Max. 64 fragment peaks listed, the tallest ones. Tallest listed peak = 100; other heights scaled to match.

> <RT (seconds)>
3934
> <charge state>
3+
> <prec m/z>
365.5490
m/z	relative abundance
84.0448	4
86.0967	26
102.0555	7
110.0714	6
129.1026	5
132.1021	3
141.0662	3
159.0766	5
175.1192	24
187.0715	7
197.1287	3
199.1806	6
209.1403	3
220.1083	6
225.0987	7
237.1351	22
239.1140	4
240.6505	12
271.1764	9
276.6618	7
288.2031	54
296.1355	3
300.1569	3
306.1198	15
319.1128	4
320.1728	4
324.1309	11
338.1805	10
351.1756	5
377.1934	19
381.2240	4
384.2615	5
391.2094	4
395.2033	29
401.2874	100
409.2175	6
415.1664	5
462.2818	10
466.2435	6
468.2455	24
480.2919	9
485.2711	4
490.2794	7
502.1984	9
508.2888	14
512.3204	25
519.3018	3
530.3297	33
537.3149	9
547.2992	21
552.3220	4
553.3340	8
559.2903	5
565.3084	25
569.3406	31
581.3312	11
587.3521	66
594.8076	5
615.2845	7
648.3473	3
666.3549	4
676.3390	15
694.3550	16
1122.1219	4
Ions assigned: imm. E-H2O (84.0448); imm. L/I (86.0967); imm. E (102.0555); imm. H (110.0714); TG-H2O internal (141.0662); TG internal (159.0766); y1 (175.1192); GE internal (187.0715); a2 (209.1403); b2 (237.1351); HT internal (239.1140); y2-NH3 (271.1764); y2 (288.2031); HTG internal (296.1355); LGE internal (300.1569); b3-H2O (320.1728); b3 (338.1805); b4-H2O (377.1934); y3-NH3 (384.2615); b4 (395.2033); y3 (401.2874); HTGL internal (409.2175); a5 (480.2919); b5-H2O (490.2794); b5 (508.2888); y4-H2O (512.3204); y4 (530.3297); a6 (537.3149); b6-H2O (547.2992); b6 (565.3084); y5-H2O (569.3406); y5 (587.3521); a7 (666.3549); b7-H2O (676.3390); b7 (694.3550)
Possible peptides:
1) VHTGLGELLR | 0.95
PTMs: none | Chemical formula: C48H83N15O14 | Calculated monoisotopic mass: 1093.6244 Da | Precursor mass error: +0.7 ppm | Matched intensity: 76% | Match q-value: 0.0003 | Measured neutral mass: 1093.625 Da | Peptide ends: one end was not made by the enzyme | Residues whose order the peaks leave open: V1-H2

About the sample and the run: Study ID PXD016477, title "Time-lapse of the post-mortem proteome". Origin (species): Mus musculus. Conditions of this sample: strain: CBB6F1; material: mandible (dentary); genotype: wild type; treatment: post-mortem at 21 °C; time: 24 h post-mortem. The digest was prepared with trypsin. Spectra from Q Exactive.